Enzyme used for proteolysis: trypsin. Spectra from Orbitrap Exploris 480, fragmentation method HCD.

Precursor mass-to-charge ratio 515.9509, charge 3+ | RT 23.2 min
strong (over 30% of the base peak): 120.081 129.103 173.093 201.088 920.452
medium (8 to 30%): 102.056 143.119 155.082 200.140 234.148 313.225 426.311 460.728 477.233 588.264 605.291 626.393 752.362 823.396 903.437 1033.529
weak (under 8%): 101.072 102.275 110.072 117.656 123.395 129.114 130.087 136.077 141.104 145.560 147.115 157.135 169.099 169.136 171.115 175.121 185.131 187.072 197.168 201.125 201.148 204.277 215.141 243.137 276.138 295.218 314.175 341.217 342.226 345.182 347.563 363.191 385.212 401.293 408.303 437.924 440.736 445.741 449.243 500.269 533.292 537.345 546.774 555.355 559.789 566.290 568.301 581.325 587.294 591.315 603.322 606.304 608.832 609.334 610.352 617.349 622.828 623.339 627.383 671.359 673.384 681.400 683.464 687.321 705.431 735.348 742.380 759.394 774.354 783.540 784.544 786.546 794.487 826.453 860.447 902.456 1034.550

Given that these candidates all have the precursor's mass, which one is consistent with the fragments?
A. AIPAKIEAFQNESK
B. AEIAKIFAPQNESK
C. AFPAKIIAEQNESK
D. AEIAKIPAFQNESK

Which one? D, AEIAKIPAFQNESK.

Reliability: 99%
Peak identities: 147.115 is y1, 234.148 is y2, 363.191 is y3, 477.233 is y4, 605.291 is y5, 752.362 is y6, 823.396 is y7, 920.452 is y8, 460.728 is y8(2+), 1033.529 is y9, 581.325 is y10(2+), 673.384 is y12(2+), 201.088 is b2, 314.175 is b3, 385.212 is b4, 626.393 is b6, 794.487 is b8, 129.103 is y1-H2O, 130.087 is y1-NH3, 345.182 is y3-H2O, 587.294 is y5-H2O, 588.264 is y5-NH3, 735.348 is y6-NH3, 902.456 is y8-H2O, 903.437 is y8-NH3, 705.431 is b7-H2O, 173.093 is a2, 141.104 is int(PA-CO), 157.135 is int(IA-CO), 169.099 is int(PA), 185.131 is int(IA), 200.140 is int(AK), 215.141 is int(EI-CO), 243.137 is int(EI), 276.138 is int(FQ), 313.225 is int(IAK), 426.311 is int(IAKI), 687.321 is int(PAFQNE), 101.072 is Q immonium, 102.056 is E immonium, 120.081 is F immonium